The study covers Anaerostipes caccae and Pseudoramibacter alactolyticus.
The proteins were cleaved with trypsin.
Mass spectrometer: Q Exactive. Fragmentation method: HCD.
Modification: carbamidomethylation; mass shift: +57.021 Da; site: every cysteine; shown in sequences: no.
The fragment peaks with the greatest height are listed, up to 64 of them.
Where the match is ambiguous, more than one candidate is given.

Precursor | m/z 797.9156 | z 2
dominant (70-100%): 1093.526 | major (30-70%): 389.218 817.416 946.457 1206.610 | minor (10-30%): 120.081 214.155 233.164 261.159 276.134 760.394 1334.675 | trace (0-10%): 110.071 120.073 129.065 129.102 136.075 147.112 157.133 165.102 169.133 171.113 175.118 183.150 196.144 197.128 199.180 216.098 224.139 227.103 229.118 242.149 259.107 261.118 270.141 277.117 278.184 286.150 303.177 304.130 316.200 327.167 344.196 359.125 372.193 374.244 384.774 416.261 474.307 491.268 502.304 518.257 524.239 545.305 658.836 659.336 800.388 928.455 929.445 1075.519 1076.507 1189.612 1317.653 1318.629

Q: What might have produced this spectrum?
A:
1) IFQIFEGTNEIQR | 99%

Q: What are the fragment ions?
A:
m/z 120.081: immonium F
m/z 175.118: y1
m/z 214.155: internal-QI-28
m/z 216.098: internal-TN
m/z 233.164: a2
m/z 242.149: internal-QI
m/z 259.107: internal-FE-18
m/z 261.159: b2
m/z 276.134: internal-FQ
m/z 277.117: internal-FE
m/z 286.150: y2-17
m/z 303.177: y2
m/z 372.193: b3-17
m/z 389.218: b3
m/z 416.261: y3
m/z 474.307: a4
m/z 502.304: b4
m/z 518.257: internal-QIFE
m/z 545.305: y4
m/z 658.836: y11-18^2+
m/z 760.394: y6
m/z 800.388: y7-17
m/z 817.416: y7
m/z 928.455: y8-18
m/z 946.457: y8
m/z 1075.519: y9-18
m/z 1076.507: y9-17
m/z 1093.526: y9
m/z 1206.610: y10
m/z 1317.653: y11-17
m/z 1334.675: y11

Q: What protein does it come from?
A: Acyl-CoA dehydrogenase, C-terminal domain protein (HMP0721_1528, E6MHP3, Pseudoramibacter alactolyticus), residues 357 to 369.